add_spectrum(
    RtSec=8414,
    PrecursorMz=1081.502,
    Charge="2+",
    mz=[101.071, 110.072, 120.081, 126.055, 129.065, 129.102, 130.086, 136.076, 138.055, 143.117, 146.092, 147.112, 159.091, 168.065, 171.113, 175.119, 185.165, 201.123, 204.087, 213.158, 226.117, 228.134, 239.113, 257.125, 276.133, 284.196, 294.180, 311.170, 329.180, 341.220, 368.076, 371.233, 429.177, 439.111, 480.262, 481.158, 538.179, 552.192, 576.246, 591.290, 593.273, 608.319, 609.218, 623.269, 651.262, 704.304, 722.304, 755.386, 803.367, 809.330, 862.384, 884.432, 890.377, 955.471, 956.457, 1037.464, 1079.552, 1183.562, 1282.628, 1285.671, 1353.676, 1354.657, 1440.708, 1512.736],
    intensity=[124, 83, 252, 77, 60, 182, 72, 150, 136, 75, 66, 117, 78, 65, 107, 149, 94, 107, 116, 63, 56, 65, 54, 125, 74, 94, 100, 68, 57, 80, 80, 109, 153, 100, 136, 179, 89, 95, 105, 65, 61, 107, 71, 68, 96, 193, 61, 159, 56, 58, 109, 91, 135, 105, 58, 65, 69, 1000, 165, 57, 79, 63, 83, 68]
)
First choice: GILSC[Trioxidation]EASAVPMAEFQWFK
Confidence in the match: 85%
Alternatives: something unlisted, probability 15%
Mods: trioxidation on C5; Molecular formula: C97H144N22O30S2; Calculated monoisotopic mass: 2160.9860 Da; Bonds covered: 15 of 18; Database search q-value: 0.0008; Protein match: Opioid binding protein/cell adhesion molecule-like (Opcml, G5E8G3); Residues: 240-258; Taxon: Mus musculus
Peak identities: 147.112: y1, 294.180: y2, 480.262: y3, 608.319: y4, 755.386: y5, 884.432: y6, 955.471: y7, 1183.562: y9, 1282.628: y10, 1353.676: y11, 1440.708: y12, 171.113: b2, 284.196: b3, 371.233: b4, 651.262: b6, 722.304: b7, 809.330: b8, 129.102: y1-H2O, 130.086: y1-NH3, 591.290: y4-NH3, 704.304: b7-H2O, 143.117: a2, 623.269: a6, 201.123: internal LS, 276.133: internal FQ, 329.180: internal ASAV, 368.076: internal SC[Trioxidation]E, 429.177: internal PMAE, 439.111: internal SC[Trioxidation]EA, 481.158: internal LSC[Trioxidation]E, 576.246: internal PMAEF, 101.071: Q immonium, 120.081: F immonium, 159.091: W immonium

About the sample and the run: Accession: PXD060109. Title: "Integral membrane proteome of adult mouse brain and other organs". organism=Mus musculus. Sample details: genotype: wild type; material: forebrain; extract: integral membrane fraction (carbonate-extracted); time: adult. Proteolysis was carried out with trypsin.